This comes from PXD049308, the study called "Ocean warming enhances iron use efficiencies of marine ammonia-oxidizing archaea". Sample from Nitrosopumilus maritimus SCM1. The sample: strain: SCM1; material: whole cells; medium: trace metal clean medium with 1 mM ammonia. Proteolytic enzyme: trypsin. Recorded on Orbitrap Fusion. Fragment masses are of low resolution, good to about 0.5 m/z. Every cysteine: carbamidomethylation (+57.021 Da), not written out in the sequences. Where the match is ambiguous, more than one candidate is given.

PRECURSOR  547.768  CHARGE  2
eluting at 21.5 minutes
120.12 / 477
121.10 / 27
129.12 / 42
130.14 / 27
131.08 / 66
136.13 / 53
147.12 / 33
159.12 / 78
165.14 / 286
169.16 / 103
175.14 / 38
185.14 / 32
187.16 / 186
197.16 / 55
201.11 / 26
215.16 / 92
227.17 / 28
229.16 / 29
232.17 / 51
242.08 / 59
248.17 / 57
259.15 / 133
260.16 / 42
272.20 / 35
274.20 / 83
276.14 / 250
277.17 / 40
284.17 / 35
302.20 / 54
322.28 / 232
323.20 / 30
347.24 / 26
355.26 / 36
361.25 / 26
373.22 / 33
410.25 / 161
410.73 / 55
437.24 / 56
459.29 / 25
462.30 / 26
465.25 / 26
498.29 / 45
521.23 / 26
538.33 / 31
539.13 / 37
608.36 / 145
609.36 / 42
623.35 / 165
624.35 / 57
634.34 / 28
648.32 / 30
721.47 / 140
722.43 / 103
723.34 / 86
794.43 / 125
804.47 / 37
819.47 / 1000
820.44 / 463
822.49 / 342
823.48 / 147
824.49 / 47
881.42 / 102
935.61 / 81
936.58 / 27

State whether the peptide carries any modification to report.
No, none to report.

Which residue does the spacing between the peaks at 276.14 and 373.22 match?
The gap amounts to 97.08; the matching residue is proline (P) at residue mass 97.05.

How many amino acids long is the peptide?
Its length is 9 residues.

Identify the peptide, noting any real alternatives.
- FQPVADDFR (confident)

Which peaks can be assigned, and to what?
y1 175.14, a2 248.17, b2-NH3 259.15, b2 276.14, y2 322.28, b3-H2O 355.26, b3 373.22, y7(2+) 410.25, y3 437.24, y5 623.35, y5 13C 624.35, y6 722.43, y7 819.47, y7 13C 820.44

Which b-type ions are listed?
b2 and b3.

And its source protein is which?
Phosphate uptake regulator, PhoU (Nmar_0484, A9A194), residues 69 to 77.

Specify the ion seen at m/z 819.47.
The peak at m/z 819.47 comes from y7, that is, the last 7 residues (PVADDFR), charge 1+.

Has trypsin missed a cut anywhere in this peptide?
Zero missed sites.